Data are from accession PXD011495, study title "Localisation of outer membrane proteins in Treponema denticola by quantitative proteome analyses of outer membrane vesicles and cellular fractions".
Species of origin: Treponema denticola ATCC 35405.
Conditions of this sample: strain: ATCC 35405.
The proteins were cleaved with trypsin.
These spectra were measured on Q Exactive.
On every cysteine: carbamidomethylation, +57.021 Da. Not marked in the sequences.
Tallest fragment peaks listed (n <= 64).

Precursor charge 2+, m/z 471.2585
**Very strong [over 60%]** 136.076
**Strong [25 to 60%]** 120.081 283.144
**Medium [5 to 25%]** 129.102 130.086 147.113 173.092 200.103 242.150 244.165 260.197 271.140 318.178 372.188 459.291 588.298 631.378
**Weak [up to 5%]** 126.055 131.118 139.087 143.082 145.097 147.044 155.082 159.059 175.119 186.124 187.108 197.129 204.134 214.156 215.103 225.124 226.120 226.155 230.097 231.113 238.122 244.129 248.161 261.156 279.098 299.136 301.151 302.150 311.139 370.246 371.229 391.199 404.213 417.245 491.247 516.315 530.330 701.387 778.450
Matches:
#1 YFTAAQIK | confident, 99%
Modified residues: none; Formula: C45H68N10O12; Bond coverage: 6 of 7; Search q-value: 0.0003; From protein: Uncharacterized protein (TDE_1255, Q73NA0); Measured neutral mass: 940.502 Da; Residues the ladder does not order: A5-Q6
Explained peaks: 147.113 [y1 +K], 260.197 [y2 +I], 459.291 [y4 +AQ], 530.330 [y5 +A], 631.378 [y6 +T], 778.450 [y7 +F], 311.139 [b2 +YF], 129.102 [y1-H2O], 130.086 [y1-NH3], 370.246 [y3-H2O], 371.229 [y3-NH3], 283.144 [a2], 143.082 [int. AA], 145.097 [int. TA-CO], 155.082 [int. TA-H2O], 173.092 [int. TA], 200.103 [int. AQ], 214.156 [int. QI-CO], 226.120 [int. TAA-H2O], 242.150 [int. QI], 244.129 [int. TAA], 271.140 [int. AAQ], 372.188 [int. TAAQ], 391.199 [int. FTAA], 120.081 [immonium F], 136.076 [immonium Y]